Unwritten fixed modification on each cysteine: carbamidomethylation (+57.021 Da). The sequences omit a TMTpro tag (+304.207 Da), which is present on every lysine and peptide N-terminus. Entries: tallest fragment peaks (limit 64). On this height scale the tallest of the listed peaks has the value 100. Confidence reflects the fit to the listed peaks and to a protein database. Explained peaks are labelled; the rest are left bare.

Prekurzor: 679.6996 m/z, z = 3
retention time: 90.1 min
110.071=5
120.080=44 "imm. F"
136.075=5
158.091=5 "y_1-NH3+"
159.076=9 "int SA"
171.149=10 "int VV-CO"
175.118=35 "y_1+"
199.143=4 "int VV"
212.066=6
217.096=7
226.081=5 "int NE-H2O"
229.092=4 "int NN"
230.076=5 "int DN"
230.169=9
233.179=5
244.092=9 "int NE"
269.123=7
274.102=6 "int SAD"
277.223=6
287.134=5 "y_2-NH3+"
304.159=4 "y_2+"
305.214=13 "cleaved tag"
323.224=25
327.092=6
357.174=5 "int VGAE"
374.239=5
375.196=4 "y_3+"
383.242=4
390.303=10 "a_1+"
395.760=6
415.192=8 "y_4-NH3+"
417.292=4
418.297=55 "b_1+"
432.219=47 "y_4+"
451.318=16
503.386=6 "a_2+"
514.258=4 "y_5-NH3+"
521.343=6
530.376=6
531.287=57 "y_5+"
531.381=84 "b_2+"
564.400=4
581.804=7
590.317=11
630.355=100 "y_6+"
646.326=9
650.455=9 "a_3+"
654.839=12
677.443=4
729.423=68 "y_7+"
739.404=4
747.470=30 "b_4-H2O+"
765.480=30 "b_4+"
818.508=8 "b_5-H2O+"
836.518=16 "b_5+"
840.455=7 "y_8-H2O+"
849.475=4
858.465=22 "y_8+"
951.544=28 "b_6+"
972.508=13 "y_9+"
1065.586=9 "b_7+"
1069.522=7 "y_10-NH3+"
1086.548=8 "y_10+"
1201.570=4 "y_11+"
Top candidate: LLFSADNNEVVVGAER, secure
PTMs: only the fixed ones
Elemental formula: C83[13C]7H146N22[15N]2O29
Calculated monoisotopic mass: 2036.0863 Da
Precursor error: -4.6 ppm
Share of listed intensity explained: 81%
Cleavages seen: 14 of 15
Organism: Homo sapiens

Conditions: The biological material was derived from Homo sapiens. Digestion enzyme: trypsin. Tandem mass spectra were obtained on Orbitrap Exploris 480 by means of HCD fragmentation.